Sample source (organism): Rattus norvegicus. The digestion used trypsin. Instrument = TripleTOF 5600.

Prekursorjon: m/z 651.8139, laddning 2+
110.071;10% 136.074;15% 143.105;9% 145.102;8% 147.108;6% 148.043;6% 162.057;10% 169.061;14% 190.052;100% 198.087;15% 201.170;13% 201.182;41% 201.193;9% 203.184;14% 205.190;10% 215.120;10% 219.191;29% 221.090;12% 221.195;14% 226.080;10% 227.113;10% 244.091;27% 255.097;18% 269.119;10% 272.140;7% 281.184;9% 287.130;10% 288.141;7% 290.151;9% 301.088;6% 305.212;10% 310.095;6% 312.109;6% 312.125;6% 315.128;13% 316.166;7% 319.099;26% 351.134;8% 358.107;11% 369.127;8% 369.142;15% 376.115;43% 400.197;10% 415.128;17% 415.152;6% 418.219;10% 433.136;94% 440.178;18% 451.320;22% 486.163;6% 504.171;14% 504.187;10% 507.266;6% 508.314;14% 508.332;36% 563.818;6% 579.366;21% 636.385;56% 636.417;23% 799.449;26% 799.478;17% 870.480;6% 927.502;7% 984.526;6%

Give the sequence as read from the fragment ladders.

For precursor m/z 651.8139 and charge 2+: neutral mass 1301.613 Da.

The y ladder begins at 19.018 (water plus a proton) and is read from the C-terminus:
y1 451.320: +432.302 = K(+304.21)
y2 508.332: +57.012 = G
y3 579.366: +71.034 = A
y4 636.385: +57.019 = G
y5 799.449: +163.064 = Y
y6 870.480: +71.031 = A
y7 927.502: +57.022 = G
y8 984.526: +57.024 = G
From: last y ion; to: whole peptide (MH+); difference: 318.09 = an unassigned stretch

Reading from the N-terminal end, the b series starts at a proton (1.007):
b1 190.052: +189.045 = M(+15.99) with the terminal +42.01
b2 319.099: +129.047 = E
b3 376.115: +57.016 = G
b4 433.136: +57.021 = G
b5 504.171: +71.035 = A

Match = [+42.0106]-M[+15.9949]EGGAYGAGK[+304.2054], mass (calc.) = 1301.623 Da.

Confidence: 99%
What each peak is: b1 = 190.052, b4 = 433.136, y4 = 636.385, b3 = 376.115, y2 = 508.332, int(EGG) = 244.091, b2 = 319.099, y5 = 799.449, y1 = 451.320, y3 = 579.366, b2-64 = 255.097, b4-18 = 415.128, imm(Y) = 136.074, b5 = 504.171, int(EGGA) = 315.128, int(YG) = 221.090, b3-18 = 358.107, a1 = 162.057, int(EGG-18) = 226.080, y7 = 927.502, b5-18 = 486.163, y6 = 870.480, b2-18 = 301.088, y8 = 984.526